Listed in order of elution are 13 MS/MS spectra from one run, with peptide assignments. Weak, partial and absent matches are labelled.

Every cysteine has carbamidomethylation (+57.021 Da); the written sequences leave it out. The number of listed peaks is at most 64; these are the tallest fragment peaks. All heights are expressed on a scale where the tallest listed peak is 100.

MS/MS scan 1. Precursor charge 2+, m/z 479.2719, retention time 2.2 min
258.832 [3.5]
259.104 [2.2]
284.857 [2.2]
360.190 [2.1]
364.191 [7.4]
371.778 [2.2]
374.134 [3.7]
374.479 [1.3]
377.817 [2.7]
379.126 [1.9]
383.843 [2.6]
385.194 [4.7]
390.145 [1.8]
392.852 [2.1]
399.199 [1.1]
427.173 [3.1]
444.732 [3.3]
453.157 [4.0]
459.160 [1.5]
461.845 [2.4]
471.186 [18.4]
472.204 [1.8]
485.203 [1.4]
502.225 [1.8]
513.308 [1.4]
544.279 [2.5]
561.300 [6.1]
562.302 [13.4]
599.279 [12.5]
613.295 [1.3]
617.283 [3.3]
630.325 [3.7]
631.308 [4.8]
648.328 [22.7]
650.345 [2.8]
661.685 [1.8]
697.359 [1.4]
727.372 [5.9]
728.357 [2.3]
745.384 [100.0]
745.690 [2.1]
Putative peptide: VIPSGNDKK - very likely, 90%
Molecular formula: C41H72N12O14
Precursor error: +0.2 ppm
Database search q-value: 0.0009
Measured neutral mass: 956.529 Da
Stretches of unproven order: V1-I2, G5-K9
Ion assignments: y5 (561.300); y6 +S (648.328); y7 +P (745.384); y5-NH3 (544.279); y6-H2O (630.325); y6-NH3 (631.308); y7-H2O (727.372); y7-NH3 (728.357); y7-H2O^2+ (364.191); SGN internal (259.104); PSGND internal (471.186); PSGNDK internal (599.279)

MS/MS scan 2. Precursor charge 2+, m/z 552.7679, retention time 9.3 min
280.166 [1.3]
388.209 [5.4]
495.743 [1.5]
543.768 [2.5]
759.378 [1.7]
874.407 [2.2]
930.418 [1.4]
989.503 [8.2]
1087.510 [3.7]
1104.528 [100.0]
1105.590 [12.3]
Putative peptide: DVDSERVER - very likely, 90%
Molecular formula: C43H73N15O19
Precursor error: +0.5 ppm
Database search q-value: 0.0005
Measured neutral mass: 1103.521 Da
Stretches of unproven order: V2-D3, S4-E5, R6-E8
Ion assignments: y4^2+ (280.166); y6^2+ +SE (388.209); y8 +VD (989.503); b8 (930.418); parent-H2O^2+ (543.768); parent (1104.528)

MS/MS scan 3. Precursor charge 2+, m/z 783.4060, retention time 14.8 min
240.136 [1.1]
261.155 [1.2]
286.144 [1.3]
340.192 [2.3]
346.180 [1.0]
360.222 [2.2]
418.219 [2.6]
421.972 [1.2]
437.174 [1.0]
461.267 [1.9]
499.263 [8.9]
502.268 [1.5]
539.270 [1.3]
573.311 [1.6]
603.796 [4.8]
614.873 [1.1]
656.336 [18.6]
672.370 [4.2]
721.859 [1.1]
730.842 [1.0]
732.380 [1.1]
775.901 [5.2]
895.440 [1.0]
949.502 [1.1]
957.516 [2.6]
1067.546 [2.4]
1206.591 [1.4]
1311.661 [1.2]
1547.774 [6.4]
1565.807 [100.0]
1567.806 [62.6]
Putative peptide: RLNDAHQIEEVGGK - very likely, 90%
Molecular formula: C65H108N22O23
Precursor error: +1.1 ppm
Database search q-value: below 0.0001
Measured neutral mass: 1564.797 Da
Stretches of unproven order: R1-D4, A5-Q7, I8-E9, G12-K14
Ion assignments: y3 +GGK (261.155); y4 +V (360.222); y10 (1067.546); b4 (499.263); b7^2+ +AHQ (418.219); b9^2+ +IE (539.270); b10 +E (1206.591); b10^2+ (603.796); parent (1565.807)

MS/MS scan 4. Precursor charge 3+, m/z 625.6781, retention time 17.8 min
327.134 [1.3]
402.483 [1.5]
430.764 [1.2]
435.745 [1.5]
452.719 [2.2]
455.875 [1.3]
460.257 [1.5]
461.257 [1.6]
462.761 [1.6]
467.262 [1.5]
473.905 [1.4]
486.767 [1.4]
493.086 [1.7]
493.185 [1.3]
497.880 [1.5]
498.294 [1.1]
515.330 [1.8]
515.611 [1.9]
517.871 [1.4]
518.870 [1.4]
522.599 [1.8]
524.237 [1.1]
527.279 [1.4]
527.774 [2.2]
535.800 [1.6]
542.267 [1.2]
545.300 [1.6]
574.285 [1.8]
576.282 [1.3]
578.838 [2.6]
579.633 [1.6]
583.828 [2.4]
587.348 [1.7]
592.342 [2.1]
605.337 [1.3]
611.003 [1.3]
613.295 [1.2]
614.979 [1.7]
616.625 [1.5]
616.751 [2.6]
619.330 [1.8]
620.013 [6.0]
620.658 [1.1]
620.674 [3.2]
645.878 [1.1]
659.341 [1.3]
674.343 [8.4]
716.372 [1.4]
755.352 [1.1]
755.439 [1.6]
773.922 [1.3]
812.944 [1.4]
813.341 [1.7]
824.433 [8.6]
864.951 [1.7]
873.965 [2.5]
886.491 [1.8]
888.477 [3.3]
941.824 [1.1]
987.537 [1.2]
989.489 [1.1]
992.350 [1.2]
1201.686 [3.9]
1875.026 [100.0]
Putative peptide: KVSISKENTTIVDGAGQK - very likely, 90%
Molecular formula: C79H139N23O29
Precursor error: +0.8 ppm
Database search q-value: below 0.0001
Measured neutral mass: 1874.012 Da
Stretches of unproven order: S3-N8, T10-I11, V12-D13, G14-Q17
Ion assignments: y5 (460.257); y7 +VD (674.343); y9 +TI (888.477); y16^2+ (824.433); y17^2+ +V (873.965); b8 (886.491); b9 +T (987.537); b11 +TI (1201.686); b17^2+ (864.951); y9-H2O^2+ (435.745); b5-NH3 (498.294); b7-NH3 (755.439); b10-H2O^2+ (535.800); b11-H2O^2+ (592.342); parent-NH3^3+ (620.013); parent (1875.026)

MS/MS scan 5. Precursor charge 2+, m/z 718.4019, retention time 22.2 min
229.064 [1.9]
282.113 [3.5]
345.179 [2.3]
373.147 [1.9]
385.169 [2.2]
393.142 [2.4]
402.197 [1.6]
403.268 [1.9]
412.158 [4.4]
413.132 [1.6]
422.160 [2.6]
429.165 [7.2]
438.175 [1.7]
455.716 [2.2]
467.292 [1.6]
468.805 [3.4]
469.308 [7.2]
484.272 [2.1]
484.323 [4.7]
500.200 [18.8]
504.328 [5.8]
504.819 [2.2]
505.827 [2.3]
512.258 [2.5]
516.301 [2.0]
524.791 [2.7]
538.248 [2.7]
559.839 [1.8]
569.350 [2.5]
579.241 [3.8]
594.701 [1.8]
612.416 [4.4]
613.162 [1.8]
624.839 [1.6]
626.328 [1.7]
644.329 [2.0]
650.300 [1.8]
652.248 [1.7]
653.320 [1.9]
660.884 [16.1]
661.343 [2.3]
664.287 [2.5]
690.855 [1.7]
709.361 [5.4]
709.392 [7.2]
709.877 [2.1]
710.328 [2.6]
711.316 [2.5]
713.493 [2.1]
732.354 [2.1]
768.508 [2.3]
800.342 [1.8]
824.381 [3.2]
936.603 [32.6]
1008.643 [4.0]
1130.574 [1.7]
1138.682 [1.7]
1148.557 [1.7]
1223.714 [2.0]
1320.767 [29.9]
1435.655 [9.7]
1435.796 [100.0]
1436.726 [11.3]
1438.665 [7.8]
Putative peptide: DPSEAPAGVKPVIR - near certain, 99%
Molecular formula: C63H106N18O20
Precursor error: +4.3 ppm
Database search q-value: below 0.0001
Measured neutral mass: 1434.789 Da
Stretches of unproven order: S3-E4, P6-A7, G8-V9, P11-R14
Ion assignments: y4 (484.323); y5 +K (612.416); y7 +GV (768.508); y9 +PA (936.603); y9^2+ (468.805); y10^2+ +A (504.328); y12 +SE (1223.714); y13 +P (1320.767); y13^2+ (660.884); b4 (429.165); b5 +A (500.200); b9 (824.381); y4-NH3 (467.292); y11-H2O^2+ (559.839); b3-H2O (282.113); b6-H2O (579.241); b12-H2O (1130.574); parent-H2O^2+ (709.392); parent-NH3^2+ (709.877); parent (1435.796)

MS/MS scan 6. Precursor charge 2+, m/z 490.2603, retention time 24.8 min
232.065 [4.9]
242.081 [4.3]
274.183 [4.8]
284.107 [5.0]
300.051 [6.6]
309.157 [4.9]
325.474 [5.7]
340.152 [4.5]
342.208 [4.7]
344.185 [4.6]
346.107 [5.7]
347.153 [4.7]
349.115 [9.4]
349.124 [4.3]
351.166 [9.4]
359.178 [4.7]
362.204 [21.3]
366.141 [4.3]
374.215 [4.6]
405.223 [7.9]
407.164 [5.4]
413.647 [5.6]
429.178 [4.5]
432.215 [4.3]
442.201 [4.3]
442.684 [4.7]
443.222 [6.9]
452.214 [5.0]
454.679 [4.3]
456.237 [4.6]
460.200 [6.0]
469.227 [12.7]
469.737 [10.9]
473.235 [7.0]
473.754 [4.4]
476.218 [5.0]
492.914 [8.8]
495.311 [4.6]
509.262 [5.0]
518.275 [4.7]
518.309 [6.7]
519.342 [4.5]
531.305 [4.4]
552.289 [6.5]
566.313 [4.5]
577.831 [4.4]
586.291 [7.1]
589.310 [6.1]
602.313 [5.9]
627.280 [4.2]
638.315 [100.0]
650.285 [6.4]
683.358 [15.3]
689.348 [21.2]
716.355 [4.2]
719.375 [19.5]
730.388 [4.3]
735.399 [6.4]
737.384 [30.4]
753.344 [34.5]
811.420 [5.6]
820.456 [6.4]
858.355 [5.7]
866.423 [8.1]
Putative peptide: LLSDVTGM(ox)K - likely, 80%
Measured neutral mass: 978.506 Da
Ion assignments: y3 +GM(ox)K (351.166); y4 +T (452.214); y7 +SDV (753.344); y8 +L (866.423); y6-CH4SO (602.313); y7-CH4SO (689.348)

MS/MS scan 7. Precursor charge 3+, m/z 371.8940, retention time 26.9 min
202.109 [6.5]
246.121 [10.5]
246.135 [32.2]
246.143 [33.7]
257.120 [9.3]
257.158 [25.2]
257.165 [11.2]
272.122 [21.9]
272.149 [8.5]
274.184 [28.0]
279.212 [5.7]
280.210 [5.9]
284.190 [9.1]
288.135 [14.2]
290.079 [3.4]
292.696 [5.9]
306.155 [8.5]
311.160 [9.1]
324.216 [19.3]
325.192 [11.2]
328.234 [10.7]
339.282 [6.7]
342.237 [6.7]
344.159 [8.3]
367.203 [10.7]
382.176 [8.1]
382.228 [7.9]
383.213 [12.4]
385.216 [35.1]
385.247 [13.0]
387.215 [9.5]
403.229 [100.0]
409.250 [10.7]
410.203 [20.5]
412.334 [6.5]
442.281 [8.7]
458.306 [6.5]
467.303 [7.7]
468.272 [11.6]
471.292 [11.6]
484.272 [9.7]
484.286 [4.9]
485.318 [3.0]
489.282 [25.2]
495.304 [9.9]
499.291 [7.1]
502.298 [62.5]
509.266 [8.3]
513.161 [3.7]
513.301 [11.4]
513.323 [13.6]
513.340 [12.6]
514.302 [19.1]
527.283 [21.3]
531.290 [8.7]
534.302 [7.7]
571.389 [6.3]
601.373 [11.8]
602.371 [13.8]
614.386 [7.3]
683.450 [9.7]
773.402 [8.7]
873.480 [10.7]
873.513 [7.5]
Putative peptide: LKVGDVVEVR - near certain, 99%
Molecular formula: C49H88N14O15
Precursor error: +4.3 ppm
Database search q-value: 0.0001
Measured neutral mass: 1112.660 Da
Stretches of unproven order: L1-V3, G4-D5, V9-R10
Ion assignments: y2 +VR (274.184); y3 +E (403.229); y4 +V (502.298); y5 +V (601.373); y7 +GD (773.402); y7^2+ (387.215); b5 (513.301); b5^2+ (257.158); y3-H2O (385.216); y4-H2O (484.286); VGD internal (272.122)

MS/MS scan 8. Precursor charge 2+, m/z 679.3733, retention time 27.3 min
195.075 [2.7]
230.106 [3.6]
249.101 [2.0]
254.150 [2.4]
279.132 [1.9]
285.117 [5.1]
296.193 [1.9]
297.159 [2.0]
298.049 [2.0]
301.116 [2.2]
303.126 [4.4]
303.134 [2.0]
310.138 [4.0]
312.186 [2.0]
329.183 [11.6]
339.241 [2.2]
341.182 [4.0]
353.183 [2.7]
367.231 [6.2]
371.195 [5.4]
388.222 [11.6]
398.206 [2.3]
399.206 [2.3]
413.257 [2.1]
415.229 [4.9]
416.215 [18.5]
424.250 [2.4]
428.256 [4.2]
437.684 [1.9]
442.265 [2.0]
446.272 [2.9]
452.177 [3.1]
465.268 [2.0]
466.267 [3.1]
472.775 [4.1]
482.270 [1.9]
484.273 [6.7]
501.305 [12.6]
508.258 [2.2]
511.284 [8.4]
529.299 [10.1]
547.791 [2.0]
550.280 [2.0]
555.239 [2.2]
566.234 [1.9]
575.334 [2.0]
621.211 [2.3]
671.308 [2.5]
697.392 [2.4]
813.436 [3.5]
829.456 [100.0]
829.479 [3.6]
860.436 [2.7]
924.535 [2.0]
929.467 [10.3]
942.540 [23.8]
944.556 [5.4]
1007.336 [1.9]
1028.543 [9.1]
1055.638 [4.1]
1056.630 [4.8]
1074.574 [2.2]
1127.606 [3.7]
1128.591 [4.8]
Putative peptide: GSSALLPASQAVTR - very likely, 90%
Molecular formula: C57H100N18O20
Precursor error: -3.0 ppm
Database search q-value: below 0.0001
Measured neutral mass: 1356.732 Da
Stretches of unproven order: G1-A4, P7-A8, S9-Q10, A11-R14
Ion assignments: y4 (446.272); y8 (829.456); y8^2+ (415.229); y9 +L (942.540); y10 +L (1055.638); b4 (303.134); b5 +L (416.215); b6 +L (529.299); b8 +PA (697.392); y9-H2O (924.535); b4-H2O (285.117); b5-H2O (398.206); b6-H2O (511.284); a5 (388.222); a6 (501.305)

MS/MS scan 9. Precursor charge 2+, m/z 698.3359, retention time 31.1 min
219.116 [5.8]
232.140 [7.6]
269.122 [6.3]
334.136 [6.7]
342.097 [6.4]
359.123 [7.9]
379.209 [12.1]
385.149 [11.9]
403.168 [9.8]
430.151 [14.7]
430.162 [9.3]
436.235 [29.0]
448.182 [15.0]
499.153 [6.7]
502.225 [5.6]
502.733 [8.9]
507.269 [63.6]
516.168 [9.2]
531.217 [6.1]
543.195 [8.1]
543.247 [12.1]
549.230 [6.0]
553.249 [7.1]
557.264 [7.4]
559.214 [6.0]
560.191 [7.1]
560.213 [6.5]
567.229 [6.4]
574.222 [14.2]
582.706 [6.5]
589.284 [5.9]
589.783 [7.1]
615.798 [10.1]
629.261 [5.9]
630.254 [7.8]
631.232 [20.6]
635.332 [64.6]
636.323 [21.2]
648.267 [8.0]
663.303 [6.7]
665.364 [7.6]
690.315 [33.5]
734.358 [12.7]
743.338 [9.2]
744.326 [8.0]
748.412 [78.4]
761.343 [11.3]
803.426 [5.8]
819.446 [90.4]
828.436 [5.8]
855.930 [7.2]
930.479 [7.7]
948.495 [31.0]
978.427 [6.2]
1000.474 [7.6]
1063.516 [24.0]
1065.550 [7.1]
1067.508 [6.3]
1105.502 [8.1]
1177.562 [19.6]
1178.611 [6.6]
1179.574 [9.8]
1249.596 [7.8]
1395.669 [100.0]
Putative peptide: FANDEALQAGFGR - near certain, 99%
Molecular formula: C61H90N18O20
Precursor error: -0.5 ppm
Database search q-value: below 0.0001
Measured neutral mass: 1394.657 Da
Stretches of unproven order: F1-A2, G12-R13
Ion assignments: y2 +GR (232.140); y3 +F (379.209); y4 +G (436.235); y5 +A (507.269); y6 +Q (635.332); y7 +L (748.412); y8 +A (819.446); y9 +E (948.495); y10 +D (1063.516); y11 +N (1177.562); y11^2+ (589.284); b2 +FA (219.116); b4 +ND (448.182); b6 +EA (648.267); b7 +L (761.343); y9-H2O (930.479); y12-H2O^2+ (615.798); b5-H2O (559.214); b5-NH3 (560.191); b6-H2O (630.254); b6-NH3 (631.232); b7-H2O (743.338); b7-NH3 (744.326); parent (1395.669); NDE internal (359.123); y11^2+ M+1 (589.783)

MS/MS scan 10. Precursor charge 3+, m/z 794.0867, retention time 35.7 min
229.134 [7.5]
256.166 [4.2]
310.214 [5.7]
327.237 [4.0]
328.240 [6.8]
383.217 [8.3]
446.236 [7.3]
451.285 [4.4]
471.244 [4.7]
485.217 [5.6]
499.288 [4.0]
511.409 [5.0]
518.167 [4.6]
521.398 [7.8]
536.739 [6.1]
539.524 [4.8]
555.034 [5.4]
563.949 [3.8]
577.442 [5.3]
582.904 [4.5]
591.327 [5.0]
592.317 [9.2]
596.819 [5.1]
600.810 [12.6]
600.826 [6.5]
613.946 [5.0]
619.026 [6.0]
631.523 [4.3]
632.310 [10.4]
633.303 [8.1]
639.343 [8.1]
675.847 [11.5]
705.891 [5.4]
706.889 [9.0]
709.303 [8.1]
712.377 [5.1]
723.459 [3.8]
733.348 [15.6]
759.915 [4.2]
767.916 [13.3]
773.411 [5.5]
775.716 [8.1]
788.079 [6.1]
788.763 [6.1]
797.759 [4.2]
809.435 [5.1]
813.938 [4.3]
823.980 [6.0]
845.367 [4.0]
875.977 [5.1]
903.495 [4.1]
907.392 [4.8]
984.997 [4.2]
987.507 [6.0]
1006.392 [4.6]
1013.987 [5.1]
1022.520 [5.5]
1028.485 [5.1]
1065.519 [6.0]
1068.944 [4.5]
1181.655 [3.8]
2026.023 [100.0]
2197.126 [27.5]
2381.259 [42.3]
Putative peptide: LAAVGSEEGRPIPVSAITGEGVDR - near certain, 99%
Molecular formula: C101H170N30O36
Precursor error: -0.5 ppm
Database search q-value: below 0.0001
Measured neutral mass: 2379.238 Da
Stretches of unproven order: L1-A3, E7-R10, P11-I12, V14-A16, T18-G19, G21-R24
Ion assignments: y4 (446.236); y7 +TGE (733.348); y12^2+ (600.810); y14^2+ +PI (705.891); y19^2+ (984.997); y20 +G (2026.023); b3 +LAA (256.166); b6 +VGS (499.288); b13^2+ (639.343); b16^2+ +VSA (767.916); b19^2+ +ITG (903.495); parent-H2O^3+ (788.079); IPV internal (310.214)

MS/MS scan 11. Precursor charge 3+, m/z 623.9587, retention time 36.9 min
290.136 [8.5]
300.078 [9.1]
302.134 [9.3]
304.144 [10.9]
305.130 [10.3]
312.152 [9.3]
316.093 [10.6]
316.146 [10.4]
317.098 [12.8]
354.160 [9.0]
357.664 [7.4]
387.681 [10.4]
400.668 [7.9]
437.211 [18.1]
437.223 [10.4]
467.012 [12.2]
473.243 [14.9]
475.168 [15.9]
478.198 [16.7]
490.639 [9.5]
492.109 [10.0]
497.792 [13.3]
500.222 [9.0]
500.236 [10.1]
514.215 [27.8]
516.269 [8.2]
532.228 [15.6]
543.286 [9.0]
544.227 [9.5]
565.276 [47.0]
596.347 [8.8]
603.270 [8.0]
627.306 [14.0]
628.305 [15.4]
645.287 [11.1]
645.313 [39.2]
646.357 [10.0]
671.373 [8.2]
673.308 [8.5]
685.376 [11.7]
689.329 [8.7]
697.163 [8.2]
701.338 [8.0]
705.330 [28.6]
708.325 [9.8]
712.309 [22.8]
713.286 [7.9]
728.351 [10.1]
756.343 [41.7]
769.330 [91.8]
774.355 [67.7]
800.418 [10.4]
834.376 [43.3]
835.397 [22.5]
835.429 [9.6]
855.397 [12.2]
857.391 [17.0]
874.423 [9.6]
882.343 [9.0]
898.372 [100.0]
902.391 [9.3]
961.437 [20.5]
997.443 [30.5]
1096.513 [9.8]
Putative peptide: TAETELEVVEGM(ox)QFDR - near certain, 99%
Molecular formula: C78H124N20O31S
Precursor error: +4.3 ppm
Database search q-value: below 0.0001
Measured neutral mass: 1868.854 Da
Stretches of unproven order: T1-E3, T4-E5, F14-R16
Ion assignments: y3 +FDR (437.211); y4 +Q (565.276); y5 +M(ox) (712.309); y6 +G (769.330); y7 +E (898.372); y8 +V (997.443); y9 +V (1096.513); b3 +TAE (302.134); b5 +TE (532.228); b6 +L (645.313); b7 +E (774.355); y6-CH4SO (705.330); y7-CH4SO (834.376); b5-H2O (514.215); b6-H2O (627.306); b7-H2O (756.343)

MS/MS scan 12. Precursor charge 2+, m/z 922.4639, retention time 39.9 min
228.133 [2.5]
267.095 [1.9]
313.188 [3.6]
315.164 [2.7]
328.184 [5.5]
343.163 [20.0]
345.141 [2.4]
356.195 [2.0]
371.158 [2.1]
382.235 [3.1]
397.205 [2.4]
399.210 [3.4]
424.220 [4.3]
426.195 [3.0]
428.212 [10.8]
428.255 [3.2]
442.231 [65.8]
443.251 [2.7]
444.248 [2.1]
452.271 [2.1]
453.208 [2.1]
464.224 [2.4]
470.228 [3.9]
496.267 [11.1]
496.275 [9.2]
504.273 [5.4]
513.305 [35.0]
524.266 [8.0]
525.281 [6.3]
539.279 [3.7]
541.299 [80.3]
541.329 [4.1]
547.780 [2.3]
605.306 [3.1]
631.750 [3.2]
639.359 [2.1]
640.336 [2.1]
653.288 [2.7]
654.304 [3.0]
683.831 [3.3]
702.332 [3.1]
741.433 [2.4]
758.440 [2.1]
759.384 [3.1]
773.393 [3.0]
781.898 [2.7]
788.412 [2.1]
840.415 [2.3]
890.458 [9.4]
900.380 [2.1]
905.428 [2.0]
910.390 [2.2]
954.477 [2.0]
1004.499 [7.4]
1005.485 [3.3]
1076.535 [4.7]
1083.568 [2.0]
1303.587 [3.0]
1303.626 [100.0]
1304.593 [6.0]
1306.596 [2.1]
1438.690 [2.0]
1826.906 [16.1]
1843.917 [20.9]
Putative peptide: VDLNVPMANGEVTDLTR - very likely, 90%
Molecular formula: C77H130N22O28S
Precursor error: -0.7 ppm
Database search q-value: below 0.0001
Measured neutral mass: 1842.913 Da
Stretches of unproven order: V1-L3, P6-A8, G10-T13, D14-R17
Ion assignments: y4 (504.273); y8 (890.458); y9 +N (1004.499); y12 +PMA (1303.626); b3 +VDL (328.184); b4 +N (442.231); b5 +V (541.299); b8 +PMA (840.415); b9 +N (954.477); b4-H2O (424.220); b5-NH3 (524.266); a5 (513.305); parent (1843.917); LN internal (228.133); DLN internal (343.163)

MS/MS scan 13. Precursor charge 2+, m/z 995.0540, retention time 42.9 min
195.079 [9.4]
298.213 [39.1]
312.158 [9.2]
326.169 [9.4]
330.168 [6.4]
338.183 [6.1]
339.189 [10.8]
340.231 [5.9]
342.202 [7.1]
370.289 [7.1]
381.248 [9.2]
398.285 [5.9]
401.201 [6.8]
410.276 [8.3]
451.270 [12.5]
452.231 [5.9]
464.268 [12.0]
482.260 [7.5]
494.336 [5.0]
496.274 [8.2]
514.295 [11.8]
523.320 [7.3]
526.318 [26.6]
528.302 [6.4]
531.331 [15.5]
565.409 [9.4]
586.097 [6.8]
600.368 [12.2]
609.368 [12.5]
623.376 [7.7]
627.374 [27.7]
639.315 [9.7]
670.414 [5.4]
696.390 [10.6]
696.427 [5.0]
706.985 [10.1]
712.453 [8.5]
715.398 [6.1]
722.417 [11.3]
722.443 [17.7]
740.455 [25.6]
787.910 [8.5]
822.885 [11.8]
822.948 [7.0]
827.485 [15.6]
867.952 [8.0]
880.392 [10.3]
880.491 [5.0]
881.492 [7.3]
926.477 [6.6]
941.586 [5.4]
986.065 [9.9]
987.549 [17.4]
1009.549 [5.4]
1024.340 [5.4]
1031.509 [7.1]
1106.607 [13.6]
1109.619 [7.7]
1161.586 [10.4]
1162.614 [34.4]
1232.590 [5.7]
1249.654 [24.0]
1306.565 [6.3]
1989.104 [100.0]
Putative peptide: IALVETLSGPQASTGLLYR - near certain, 99%
Molecular formula: C89H149N23O28
Precursor error: -0.4 ppm
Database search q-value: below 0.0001
Measured neutral mass: 1988.093 Da
Stretches of unproven order: I1-L3, V4-E5, G9-Q11, A12-S13, T14-L16, Y18-R19
Ion assignments: y2 +YR (338.183); y3 +L (451.270); y6 +TGL (722.417); y8 +AS (880.491); y11 +GPQ (1162.614); y12 +S (1249.654); b3 +IAL (298.213); b5 +VE (526.318); b6 +T (627.374); b7 +L (740.455); b8 +S (827.485); b11 +GPQ (1109.619); y15-H2O^2+ (787.910); b6-H2O (609.368); b7-H2O (722.443); parent-H2O^2+ (986.065); parent (1989.104); VET-H2O internal (312.158); VET internal (330.168); LVE internal (342.202)

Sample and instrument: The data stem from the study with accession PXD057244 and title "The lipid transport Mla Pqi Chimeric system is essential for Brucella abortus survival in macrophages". Taxonomy: Brucella abortus. Cells lysed with DDM buffer and sonicated; avidin blocking; MpcA-StrepTag affinity purification on MagStrep XT beads; FASP tryptic digestion; LC-MS/MS on a timsTOF Pro. Recorded for this sample: material: cell lysate; extract: Strep-tag affinity pull-down of MpcA (MagStrep XT beads). Digestion of the proteins employed trypsin. MS/MS acquired on timsTOF Pro.